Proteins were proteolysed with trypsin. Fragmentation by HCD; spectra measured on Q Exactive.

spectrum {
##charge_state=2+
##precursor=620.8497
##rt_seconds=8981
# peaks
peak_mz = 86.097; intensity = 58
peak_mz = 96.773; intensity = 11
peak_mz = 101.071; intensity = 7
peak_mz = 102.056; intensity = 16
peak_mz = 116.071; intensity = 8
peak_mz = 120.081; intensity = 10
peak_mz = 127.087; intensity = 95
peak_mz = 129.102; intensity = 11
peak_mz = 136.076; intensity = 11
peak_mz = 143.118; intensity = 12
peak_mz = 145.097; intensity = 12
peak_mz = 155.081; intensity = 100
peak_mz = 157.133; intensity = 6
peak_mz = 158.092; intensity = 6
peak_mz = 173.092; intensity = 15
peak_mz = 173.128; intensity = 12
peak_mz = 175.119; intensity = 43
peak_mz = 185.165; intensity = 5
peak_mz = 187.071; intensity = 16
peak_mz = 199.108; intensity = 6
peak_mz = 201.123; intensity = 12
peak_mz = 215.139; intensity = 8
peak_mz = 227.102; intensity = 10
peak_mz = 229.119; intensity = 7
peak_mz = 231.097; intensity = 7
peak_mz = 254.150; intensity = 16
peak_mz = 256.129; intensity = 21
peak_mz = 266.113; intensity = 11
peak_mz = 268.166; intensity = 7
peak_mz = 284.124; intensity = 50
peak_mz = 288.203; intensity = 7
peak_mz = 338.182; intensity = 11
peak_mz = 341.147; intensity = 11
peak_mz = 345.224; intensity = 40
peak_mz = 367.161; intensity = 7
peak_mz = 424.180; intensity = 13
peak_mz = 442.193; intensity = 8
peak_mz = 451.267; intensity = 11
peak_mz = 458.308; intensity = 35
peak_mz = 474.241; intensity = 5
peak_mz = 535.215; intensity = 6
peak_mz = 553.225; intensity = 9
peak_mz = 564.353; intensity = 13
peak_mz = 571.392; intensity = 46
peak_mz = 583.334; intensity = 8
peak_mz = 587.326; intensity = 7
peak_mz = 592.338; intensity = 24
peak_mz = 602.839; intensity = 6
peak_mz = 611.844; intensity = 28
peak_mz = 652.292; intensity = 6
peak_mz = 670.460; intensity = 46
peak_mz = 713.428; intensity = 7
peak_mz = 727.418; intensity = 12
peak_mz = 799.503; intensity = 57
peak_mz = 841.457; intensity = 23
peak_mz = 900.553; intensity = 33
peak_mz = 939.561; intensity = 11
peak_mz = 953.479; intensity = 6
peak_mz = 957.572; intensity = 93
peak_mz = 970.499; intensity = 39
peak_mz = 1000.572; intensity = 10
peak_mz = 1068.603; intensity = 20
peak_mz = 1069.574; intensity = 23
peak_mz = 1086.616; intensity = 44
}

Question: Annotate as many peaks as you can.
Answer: 175.119 y1 | 288.203 y2 | 345.224 y3 | 458.308 y4 | 571.392 y5 | 670.460 y6 | 799.503 y7 | 900.553 y8 | 957.572 y9 | 1086.616 y10 | 592.338 y11++ | 155.081 b2 | 284.124 b3 | 341.147 b4 | 442.193 b5 | 158.092 y1-NH3 | 939.561 y9-H2O | 1068.603 y10-H2O | 583.334 y11-H2O++ | 266.113 b3-H2O | 424.180 b5-H2O | 553.225 b6-H2O | 652.292 b7-H2O | 127.087 a2 | 256.129 a3 | 611.844 prec-H2O++ | 187.071 EG internal | 199.108 PE-CO internal | 201.123 EV-CO internal | 227.102 PE internal | 229.119 EV internal | 231.097 TE internal | 86.097 immonium L/I | 102.056 immonium E

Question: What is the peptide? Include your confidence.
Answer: GPEGTEVILGLR - very high

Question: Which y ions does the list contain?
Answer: y1, y2, y3, y4, y5, y6, y7, y8, y9, y10 and y11.